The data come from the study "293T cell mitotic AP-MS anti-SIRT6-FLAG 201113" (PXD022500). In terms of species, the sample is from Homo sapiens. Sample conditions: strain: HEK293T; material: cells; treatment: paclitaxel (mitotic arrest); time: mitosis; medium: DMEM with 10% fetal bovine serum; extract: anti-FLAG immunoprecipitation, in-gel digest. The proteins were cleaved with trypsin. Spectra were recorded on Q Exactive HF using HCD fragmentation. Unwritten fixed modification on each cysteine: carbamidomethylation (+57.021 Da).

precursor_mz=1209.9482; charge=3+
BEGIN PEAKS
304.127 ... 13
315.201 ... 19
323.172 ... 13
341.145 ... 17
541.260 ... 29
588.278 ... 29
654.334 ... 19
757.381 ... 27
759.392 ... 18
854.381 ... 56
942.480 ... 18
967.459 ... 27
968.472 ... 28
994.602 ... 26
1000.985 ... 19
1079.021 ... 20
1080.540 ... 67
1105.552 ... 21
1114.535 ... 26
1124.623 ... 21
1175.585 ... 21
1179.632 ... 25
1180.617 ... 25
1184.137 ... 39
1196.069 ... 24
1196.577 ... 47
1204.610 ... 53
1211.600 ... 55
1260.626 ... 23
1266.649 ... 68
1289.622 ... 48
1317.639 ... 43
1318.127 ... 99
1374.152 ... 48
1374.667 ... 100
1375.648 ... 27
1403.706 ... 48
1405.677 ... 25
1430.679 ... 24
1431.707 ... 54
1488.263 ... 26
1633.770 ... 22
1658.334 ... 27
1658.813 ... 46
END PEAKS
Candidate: KVSPNELILGWYATGHDITEHSVLIHEYYSR
Match confidence: very strong, 99%
Modifications: none
Elemental formula: C166H247N43O49
Calculated mass: 3626.8158 Da
Matched intensity: 43%
Bond coverage: 15 of 30
Source protein: Eukaryotic translation initiation factor 3 subunit F (EIF3F, O00303)
Taxon: Homo sapiens
Measured neutral mass: 3626.823 Da
Order taken from the database: K1-S3, P4-L7, G10-W11, T14-I18, T19-E20, H26-E27, Y28-R31
Explained peaks:
315.201 b_3
341.145 int. PNE
588.278 y_4
854.381 y_6
967.459 y_7
994.602 b_9
1079.021 y_18^2+
1080.540 y_8
1105.552 y_19-H2O^2+
1114.535 y_19^2+
1179.632 y_9
1196.069 y_20^2+
1196.577 y_20^2+ 13C
1266.649 y_10
1317.639 y_22^2+
1374.152 y_23^2+
1403.706 y_11
1430.679 y_24^2+
1633.770 y_13